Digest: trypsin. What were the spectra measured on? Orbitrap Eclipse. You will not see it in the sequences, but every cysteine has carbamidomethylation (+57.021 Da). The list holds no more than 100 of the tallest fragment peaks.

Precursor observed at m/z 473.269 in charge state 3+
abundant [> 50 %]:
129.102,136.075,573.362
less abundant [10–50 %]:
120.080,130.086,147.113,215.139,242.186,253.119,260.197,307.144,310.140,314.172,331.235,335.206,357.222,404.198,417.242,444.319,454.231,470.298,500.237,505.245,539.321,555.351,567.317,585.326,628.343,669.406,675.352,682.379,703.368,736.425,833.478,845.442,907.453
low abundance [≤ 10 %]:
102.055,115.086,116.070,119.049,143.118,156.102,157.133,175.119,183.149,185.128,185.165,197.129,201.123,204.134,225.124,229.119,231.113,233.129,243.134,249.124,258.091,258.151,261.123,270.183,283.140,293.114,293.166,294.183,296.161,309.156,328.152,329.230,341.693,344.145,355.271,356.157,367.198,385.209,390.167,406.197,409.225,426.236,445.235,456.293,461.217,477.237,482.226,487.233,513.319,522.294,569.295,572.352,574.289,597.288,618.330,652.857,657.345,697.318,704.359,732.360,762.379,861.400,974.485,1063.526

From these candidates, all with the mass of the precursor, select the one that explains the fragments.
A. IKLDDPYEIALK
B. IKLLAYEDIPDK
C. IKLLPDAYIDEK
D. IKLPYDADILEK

The answer is A, IKLDDPYEIALK.

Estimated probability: 99%
Fragment assignments: 102.055 E immonium, 129.102 y1-H2O, 130.086 y1-NH3, 136.075 Y immonium, 147.113 y1, 157.133 int IA-CO, 185.128 int IA, 201.123 int LD-CO, 215.139 int EI-CO, 225.124 int EI-H2O, 229.119 int LD, 233.129 int PY-CO, 242.186 b2, 243.134 int EI, 260.197 y2, 261.123 int PY, 293.114 int YE, 293.166 b5++, 296.161 int EIA-H2O, 314.172 int EIA, 331.235 y3, 341.693 b6++, 344.145 int LDD, 355.271 b3, 390.167 int PYE, 406.197 int YEI, 417.242 y7++, 444.319 y4, 470.298 b4, 477.237 int YEIA, 555.351 y5-H2O, 567.317 b5-H2O, 573.362 y5, 574.289 int PYEIA, 585.326 b5, 652.857 y11++, 682.379 b6, 736.425 y6, 833.478 y7, 845.442 b7, 974.485 b8, 1063.526 y9